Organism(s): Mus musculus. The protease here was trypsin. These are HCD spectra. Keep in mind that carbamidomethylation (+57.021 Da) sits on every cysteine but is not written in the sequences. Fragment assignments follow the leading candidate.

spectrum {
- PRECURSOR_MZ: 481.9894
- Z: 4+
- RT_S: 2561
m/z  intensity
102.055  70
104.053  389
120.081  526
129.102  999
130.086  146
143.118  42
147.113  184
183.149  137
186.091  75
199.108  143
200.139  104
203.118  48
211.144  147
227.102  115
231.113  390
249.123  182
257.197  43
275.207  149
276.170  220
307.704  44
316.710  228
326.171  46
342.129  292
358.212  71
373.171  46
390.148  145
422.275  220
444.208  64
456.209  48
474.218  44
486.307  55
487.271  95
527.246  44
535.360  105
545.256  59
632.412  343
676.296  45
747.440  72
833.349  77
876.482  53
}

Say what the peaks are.
- a1, 102.055
- imm(M), 104.053
- imm(F), 120.081
- y1-H2O, 129.102
- y1-NH3, 130.086
- y1, 147.113
- internal-PL-CO, 183.149
- internal-TP, 199.108
- internal-AK, 200.139
- internal-PL, 211.144
- internal-PE, 227.102
- a2, 249.123
- y2-H2O, 257.197
- y2, 275.207
- internal-FK, 276.170
- y5²⁺, 316.710
- internal-DPL, 326.171
- internal-PED, 342.129
- internal-PLF, 358.212
- internal-KED, 373.171
- b3-H2O, 390.148
- y3, 422.275
- internal-AKED, 444.208
- internal-KEDT, 474.218
- internal-PLFK, 486.307
- y8²⁺, 487.271
- y4, 535.360
- y5, 632.412
- y6, 747.440
- b7-H2O, 833.349
- y7, 876.482

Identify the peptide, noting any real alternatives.
* EFMAKEDTPEDPLFKK | 99%

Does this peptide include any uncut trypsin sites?
2, located after K5 and K15.